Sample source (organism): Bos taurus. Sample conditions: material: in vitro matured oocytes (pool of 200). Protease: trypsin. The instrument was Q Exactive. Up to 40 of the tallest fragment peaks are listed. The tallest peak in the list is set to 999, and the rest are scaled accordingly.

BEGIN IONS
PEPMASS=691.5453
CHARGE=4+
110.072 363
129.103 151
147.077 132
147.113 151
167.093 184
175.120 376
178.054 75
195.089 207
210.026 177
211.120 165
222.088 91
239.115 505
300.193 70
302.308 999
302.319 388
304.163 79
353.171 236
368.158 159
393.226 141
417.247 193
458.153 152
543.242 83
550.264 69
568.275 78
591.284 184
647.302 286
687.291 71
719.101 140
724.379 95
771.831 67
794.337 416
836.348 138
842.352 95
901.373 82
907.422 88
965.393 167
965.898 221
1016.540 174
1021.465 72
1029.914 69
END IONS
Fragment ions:
- 175.120: y1+ +R
- 304.163: y2+ +E
- 417.247: y3+ +L
- 591.284: y9++
- 771.831: y12++ +DMD
- 836.348: y13++ +E
- 965.393: y15++ +EE
- 1029.914: y16++ +E
- 842.352: y20+++
- 239.115: b2+ +TH
- 368.158: b3+ +E
- 568.275: b5+ +TV
- 353.171: b6++ +H
- 550.264: b5-H2O+
- 211.120: a2+
- 687.291: p-NH3++++
- 110.072: H immonium
- 965.898: y15++ M+1
Leading candidate: THETVHEEEEDMDSYQDRDLER - 0.99
Intensity explained: 43% | Residues whose order the peaks leave open: T1-H2, T4-V5, D11-D13, S14-D19